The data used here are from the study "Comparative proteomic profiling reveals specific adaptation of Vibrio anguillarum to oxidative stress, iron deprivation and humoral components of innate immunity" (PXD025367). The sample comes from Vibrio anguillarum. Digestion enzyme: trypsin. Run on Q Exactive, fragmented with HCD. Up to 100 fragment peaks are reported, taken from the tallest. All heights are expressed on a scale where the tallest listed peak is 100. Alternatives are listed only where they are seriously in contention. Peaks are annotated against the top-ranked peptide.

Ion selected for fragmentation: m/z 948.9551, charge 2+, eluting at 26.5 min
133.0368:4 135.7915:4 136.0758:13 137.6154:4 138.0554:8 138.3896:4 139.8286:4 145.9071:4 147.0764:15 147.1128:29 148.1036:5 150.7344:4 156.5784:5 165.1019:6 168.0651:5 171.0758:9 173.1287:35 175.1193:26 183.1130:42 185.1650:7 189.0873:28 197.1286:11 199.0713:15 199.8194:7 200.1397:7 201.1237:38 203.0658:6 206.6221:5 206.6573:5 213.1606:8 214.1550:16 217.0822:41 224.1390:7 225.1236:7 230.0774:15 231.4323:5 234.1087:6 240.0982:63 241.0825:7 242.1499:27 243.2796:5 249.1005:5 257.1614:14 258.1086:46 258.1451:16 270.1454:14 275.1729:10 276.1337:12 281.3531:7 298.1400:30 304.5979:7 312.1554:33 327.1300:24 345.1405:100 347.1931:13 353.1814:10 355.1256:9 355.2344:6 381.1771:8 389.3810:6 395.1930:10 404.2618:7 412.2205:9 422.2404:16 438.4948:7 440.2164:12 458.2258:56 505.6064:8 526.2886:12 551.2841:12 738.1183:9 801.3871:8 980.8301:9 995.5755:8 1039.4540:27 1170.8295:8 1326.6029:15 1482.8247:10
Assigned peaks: 147.1128 -> y1 | 173.1287 -> a2 | 183.1130 -> b2-H2O | 201.1237 -> b2 | 257.1614 -> y2-H2O | 258.1451 -> y2-NH3 | 275.1729 -> y2 | 312.1554 -> b3-H2O | 327.1300 -> int. SEQ-H2O | 345.1405 -> int. SEQ | 422.2404 -> y3 | 440.2164 -> b4-H2O | 458.2258 -> b4 | 551.2841 -> y4 | 1039.4540 -> y8 | 1326.6029 -> y11
Hits:
  ISEQLSTVMQNDEFQK 99%
Modifications: none
Calculated monoisotopic mass: 1895.8935 Da
Precursor error: +1.1 ppm
Intensity explained: 41%
Protein: Type VI secretion system contractile sheath large subunit (tssC, A0AAW4AG65)
Neutral mass: 1895.896 Da
Stretches of unproven order: I1-S2, E3-Q4, S6-V8, M9-D12